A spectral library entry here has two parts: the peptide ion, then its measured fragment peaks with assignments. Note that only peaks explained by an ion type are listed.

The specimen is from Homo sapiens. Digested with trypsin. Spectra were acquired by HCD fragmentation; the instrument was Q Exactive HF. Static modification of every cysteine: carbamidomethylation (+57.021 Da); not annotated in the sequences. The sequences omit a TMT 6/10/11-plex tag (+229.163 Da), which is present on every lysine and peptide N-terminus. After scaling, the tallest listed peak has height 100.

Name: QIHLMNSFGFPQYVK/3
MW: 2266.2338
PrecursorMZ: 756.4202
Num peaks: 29
110.072 63 Imm-H
120.081 54 Imm-F
136.076 11 Imm-Y
198.124 12 PQ-CO internal
226.119 48 PQ internal
230.170 100 whole tag
304.690 98 b3++
330.234 10 a1+
358.229 50 b1+
361.231 60 b4++
376.276 91 y1+
389.182 17 PQY internal
426.752 13 b5++
443.318 10 a2+
471.313 70 b2+
475.344 52 y2+
483.773 29 b6++
518.284 31 b7-H2O++
527.290 18 b7++
580.377 19 a3+
608.372 98 b3+
638.408 72 y3+
693.461 8 a4+
721.456 40 b4+
749.439 20 y4-NH3+
766.467 17 y4+
852.497 14 b5+
863.519 59 y5+
966.540 10 b6+
Est. probability: 99%

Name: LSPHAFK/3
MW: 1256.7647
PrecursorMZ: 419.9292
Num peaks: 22
110.072 51 Imm-H
120.081 5 Imm-F
207.124 3 PH-CO internal
209.103 2 HA internal
230.170 32 whole tag
235.119 3 PH internal
315.259 10 a1+
332.703 10 b4++
343.254 22 b1+
366.224 2 y4++
376.276 23 y1+
402.292 11 a2+
412.276 17 b2-H2O+
430.286 100 b2+
499.345 2 a3+
509.329 3 b3-H2O+
523.345 25 y2+
527.339 6 b3+
594.382 24 y3+
636.404 2 a4+
664.399 3 b4+
731.439 2 y4+
Est. probability: 99%

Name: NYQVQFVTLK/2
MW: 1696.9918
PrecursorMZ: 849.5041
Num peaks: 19
120.081 11 Imm-F
136.076 11 Imm-Y
230.170 100 whole tag
316.218 12 a1+
344.213 39 b1+
376.275 47 y1+
479.282 21 a2+
489.360 19 y2+
507.277 27 b2+
590.408 25 y3+
607.341 18 a3+
635.335 54 b3+
689.475 12 y4+
706.409 8 a4+
734.403 26 b4+
836.545 14 y5+
862.462 40 b5+
964.604 9 y6+
1009.530 16 b6+
Est. probability: 99%

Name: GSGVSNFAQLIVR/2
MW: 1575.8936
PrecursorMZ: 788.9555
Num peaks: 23
120.081 83 Imm-F
158.092 14 y1-NH3+
175.119 71 y1+
200.103 12 AQ internal
230.170 100 whole tag
257.161 14 y2-NH3+
274.187 12 y2+
287.191 16 b1+
346.228 15 a2+
374.224 14 b2+
431.245 30 b3+
502.319 28 a4+
530.313 36 b4+
617.346 18 b5+
731.388 94 b6+
850.462 18 a7+
878.457 42 b7+
949.494 52 b8+
1047.594 22 y9+
1077.553 46 b9+
1190.638 16 b10+
1203.685 11 y11+
1290.717 12 y12+
Est. probability: 99%

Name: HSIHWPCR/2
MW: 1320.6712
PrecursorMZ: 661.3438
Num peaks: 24
110.072 59 Imm-H
159.092 20 Imm-W
175.119 43 y1+
230.096 12 PC-CO internal
230.170 100 whole tag
258.091 28 PC internal
296.151 14 HW-CO internal
318.123 21 y2-NH3+
324.146 17 HW internal
338.182 28 SIH internal
339.234 24 a1+
367.229 27 b1+
415.176 42 y3-NH3+
432.202 38 y3+
436.251 11 b2-H2O+
454.261 48 b2+
549.335 13 b3-H2O+
567.345 40 b3+
618.281 20 y4+
676.409 21 a4+
704.404 41 b4+
755.340 24 y5+
868.425 11 y6+
955.457 40 y7+
Est. probability: 99%